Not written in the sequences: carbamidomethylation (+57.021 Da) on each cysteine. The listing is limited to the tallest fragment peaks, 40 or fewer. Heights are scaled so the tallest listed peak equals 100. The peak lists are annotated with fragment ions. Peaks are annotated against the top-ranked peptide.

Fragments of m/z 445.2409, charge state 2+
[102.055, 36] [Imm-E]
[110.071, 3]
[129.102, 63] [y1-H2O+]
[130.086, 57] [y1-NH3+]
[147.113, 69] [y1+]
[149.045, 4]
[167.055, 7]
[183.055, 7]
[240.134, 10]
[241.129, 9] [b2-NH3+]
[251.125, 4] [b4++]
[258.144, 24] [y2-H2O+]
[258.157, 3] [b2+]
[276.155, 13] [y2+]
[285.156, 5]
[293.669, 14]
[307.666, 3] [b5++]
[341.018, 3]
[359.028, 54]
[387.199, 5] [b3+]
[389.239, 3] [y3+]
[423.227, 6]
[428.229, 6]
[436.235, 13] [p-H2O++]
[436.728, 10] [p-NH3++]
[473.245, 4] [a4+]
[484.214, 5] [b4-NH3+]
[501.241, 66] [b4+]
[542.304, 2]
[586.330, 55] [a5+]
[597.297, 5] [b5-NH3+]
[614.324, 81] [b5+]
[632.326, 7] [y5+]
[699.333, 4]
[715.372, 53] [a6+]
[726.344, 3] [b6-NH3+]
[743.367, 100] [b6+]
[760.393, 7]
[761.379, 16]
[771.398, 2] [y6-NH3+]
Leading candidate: TRENLEK - 0.99
Mods: none | Elemental formula: C36H64N12O14 | Calculated mass: 888.4665 Da | Intensity explained: 82% | Bond coverage: 5 of 6 | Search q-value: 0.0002

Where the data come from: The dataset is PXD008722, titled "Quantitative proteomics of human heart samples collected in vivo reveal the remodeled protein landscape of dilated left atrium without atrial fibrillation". The sample derives from Homo sapiens. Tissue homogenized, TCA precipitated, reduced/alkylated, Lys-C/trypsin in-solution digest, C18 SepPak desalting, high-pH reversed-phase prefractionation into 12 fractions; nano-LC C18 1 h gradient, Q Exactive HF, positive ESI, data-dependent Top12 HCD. Sample conditions: material: right atrium biopsy; clinical group: mitral valve regurgitation; fraction: 5. The digestion used trypsin. Precursors were fragmented using HCD.